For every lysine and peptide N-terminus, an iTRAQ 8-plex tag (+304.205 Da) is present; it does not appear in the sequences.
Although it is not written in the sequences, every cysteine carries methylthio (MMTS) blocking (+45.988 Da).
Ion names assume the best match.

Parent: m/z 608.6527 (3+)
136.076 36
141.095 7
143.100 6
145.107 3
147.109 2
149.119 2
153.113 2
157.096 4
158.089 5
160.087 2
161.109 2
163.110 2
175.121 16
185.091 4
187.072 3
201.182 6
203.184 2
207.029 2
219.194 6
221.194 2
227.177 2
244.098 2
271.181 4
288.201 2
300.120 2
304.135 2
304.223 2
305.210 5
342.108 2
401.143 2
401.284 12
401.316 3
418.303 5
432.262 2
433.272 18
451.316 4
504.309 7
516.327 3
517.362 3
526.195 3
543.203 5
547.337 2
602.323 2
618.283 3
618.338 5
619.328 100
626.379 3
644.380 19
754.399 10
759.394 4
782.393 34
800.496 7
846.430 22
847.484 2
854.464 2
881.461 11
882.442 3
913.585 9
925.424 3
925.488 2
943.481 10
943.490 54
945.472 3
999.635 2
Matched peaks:
175.12  y1 +R
288.20  y2 +L
401.28  y3 +L
644.38  y5 +QD
759.39  y6 +D
846.43  y7 +S
943.48  y8 +P
433.27  b1 +Q
504.31  b2 +A
619.33  b3 +D
782.39  b4 +Y
881.46  b5 +V
158.09  y1-NH3
271.18  y2-NH3
754.40  a4
157.10  int. PS-CO
185.09  int. PS
187.07  int. AD
300.12  int. PSD
543.20  int. PSDQD
136.08  Y immonium
305.21  cleaved tag
Putative IDs:
  QADYVPSDQDLLR (high, 99%)
Calculated monoisotopic mass: 1822.9368 Da | Mass error: -0.3 ppm | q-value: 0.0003 | Protein: Guanine nucleotide-binding protein G(s) subunit alpha isoforms short (GNAS, P63092) | Species: Homo sapiens | Neutral mass: 1822.936 Da

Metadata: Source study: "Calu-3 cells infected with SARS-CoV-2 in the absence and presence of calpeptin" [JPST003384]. Sample: Homo sapiens. Cell lysate proteins digested and fractionated (apparently cation exchange, CEX fractions); 85 min LC gradient on a TripleTOF 5600. Sample conditions: strain: Calu-3; material: cells. The digestion used trypsin. Recorded on TripleTOF 5600.